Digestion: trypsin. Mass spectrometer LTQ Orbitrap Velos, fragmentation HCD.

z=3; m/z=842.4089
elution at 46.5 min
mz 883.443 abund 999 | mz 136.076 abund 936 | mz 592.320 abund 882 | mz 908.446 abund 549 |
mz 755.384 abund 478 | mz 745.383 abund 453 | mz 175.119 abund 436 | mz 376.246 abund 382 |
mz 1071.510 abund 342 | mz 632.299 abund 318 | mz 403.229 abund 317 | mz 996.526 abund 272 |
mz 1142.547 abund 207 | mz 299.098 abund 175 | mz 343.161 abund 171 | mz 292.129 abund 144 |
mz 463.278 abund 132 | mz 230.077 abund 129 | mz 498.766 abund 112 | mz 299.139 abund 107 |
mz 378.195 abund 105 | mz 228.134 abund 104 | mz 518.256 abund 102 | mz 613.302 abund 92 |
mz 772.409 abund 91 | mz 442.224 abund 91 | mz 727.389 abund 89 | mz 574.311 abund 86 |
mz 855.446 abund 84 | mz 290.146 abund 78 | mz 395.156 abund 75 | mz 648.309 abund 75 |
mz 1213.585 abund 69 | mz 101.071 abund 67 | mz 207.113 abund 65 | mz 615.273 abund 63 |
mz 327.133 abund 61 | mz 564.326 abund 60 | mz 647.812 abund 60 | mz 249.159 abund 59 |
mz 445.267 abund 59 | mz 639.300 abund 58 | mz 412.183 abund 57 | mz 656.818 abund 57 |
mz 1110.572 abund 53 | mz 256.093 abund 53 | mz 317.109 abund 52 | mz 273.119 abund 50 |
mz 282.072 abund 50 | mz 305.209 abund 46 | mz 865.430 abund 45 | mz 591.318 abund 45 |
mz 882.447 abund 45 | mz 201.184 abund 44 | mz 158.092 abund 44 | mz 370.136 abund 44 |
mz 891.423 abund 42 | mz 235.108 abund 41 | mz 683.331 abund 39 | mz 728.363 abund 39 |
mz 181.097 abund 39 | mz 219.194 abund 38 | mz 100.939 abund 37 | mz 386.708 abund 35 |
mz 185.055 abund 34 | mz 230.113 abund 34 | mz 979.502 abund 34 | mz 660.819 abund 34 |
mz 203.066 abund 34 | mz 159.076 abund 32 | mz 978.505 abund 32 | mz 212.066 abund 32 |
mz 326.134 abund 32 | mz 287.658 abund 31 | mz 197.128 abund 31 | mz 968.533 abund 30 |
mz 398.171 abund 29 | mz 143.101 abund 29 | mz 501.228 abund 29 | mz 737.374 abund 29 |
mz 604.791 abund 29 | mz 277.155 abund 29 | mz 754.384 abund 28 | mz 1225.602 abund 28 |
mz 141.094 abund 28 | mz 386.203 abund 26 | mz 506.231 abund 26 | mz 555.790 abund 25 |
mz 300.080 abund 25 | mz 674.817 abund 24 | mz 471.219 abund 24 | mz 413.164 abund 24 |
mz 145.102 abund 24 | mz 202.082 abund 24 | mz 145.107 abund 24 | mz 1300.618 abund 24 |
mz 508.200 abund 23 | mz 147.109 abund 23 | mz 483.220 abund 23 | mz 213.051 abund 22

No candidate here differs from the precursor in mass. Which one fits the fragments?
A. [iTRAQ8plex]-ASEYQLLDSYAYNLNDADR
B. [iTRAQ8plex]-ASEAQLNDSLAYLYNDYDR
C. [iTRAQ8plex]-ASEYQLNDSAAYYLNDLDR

It's C: [iTRAQ8plex]-ASEYQLNDSAAYYLNDLDR.

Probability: 99%
Fragment ions: [(175.12, "y1"), (290.15, "y2"), (403.23, "y3"), (518.26, "y4"), (632.30, "y5"), (745.38, "y6"), (908.45, "y7"), (1071.51, "y8"), (1142.55, "y9"), (1213.59, "y10"), (1300.62, "y11"), (376.25, "b1"), (463.28, "b2"), (592.32, "b3"), (755.38, "b4"), (883.44, "b5"), (996.53, "b6"), (1110.57, "b7"), (1225.60, "b8"), (158.09, "y1-NH3"), (273.12, "y2-NH3"), (386.20, "y3-NH3"), (501.23, "y4-NH3"), (615.27, "y5-NH3"), (728.36, "y6-NH3"), (891.42, "y7-NH3"), (445.27, "b2-H2O"), (574.31, "b3-H2O"), (737.37, "b4-H2O"), (865.43, "b5-H2O"), (979.50, "b6-NH3"), (564.33, "a3"), (727.39, "a4"), (855.45, "a5"), (968.53, "a6"), (159.08, "internal-SA"), (185.06, "internal-DS-H2O"), (202.08, "internal-ND-CO"), (203.07, "internal-DS"), (207.11, "internal-AY-CO"), (228.13, "internal-LN"), (230.08, "internal-ND"), (230.11, "internal-SAA"), (235.11, "internal-AY"), (249.16, "internal-YL-CO"), (277.16, "internal-YL"), (292.13, "internal-YQ"), (299.10, "internal-NDS-H2O"), (299.14, "internal-YY-CO"), (317.11, "internal-NDS"), (327.13, "internal-YY"), (343.16, "internal-LND"), (398.17, "internal-AYY"), (471.22, "internal-QLND"), (506.23, "internal-YLND"), (508.20, "internal-SEYQ"), (101.07, "Q immonium"), (136.08, "Y immonium"), (305.21, "whole tag")]